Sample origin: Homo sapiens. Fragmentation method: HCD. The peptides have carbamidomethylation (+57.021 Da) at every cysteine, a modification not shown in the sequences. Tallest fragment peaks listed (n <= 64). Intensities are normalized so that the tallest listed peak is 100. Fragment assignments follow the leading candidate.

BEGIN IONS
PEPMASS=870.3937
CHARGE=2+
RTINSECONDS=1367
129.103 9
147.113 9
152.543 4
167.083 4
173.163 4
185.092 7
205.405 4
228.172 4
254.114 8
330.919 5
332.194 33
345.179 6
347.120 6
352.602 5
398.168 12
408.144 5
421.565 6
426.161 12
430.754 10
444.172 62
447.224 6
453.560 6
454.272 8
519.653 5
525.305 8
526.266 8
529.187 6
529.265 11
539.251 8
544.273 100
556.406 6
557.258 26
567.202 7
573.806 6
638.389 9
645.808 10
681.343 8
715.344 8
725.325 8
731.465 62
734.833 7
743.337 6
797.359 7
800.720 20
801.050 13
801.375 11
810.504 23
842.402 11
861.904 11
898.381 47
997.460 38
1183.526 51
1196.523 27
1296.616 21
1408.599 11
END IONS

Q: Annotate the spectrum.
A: y1 at 147.113, y3 at 332.194, y4 at 447.224, y5 at 544.273, y8 at 898.381, y9 at 997.460, y10 at 1183.526, y11 at 1296.616, y13^2 at 734.833, b2 at 185.092, b5 at 444.172, b6 at 557.258, b7 at 743.337, b8 at 842.402, b11 at 1196.523, b13 at 1408.599, y1-18 at 129.103, b2-18 at 167.083, b3-18 at 254.114, b5-18 at 426.161, b6-18 at 539.251, b7-18 at 725.325, a6 at 529.265, a7 at 715.344, int SSGD at 347.120, int PN[Deamidated]GQ at 398.168

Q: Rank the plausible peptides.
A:
  PSSGDIWVGCHPN[Deamidated]GQK: 99%

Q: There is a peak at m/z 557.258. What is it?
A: m/z 557.258 is labelled b6, which refers to the first 6 residues (PSSGDI), charge 1+.

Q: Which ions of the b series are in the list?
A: b2, b5, b6, b7, b8, b11 and b13.

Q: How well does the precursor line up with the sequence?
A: theoretical_mz=870.3939; error=-0.3 ppm.

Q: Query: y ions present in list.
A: y1, y3, y4, y5, y8, y9, y10, y11 and y13.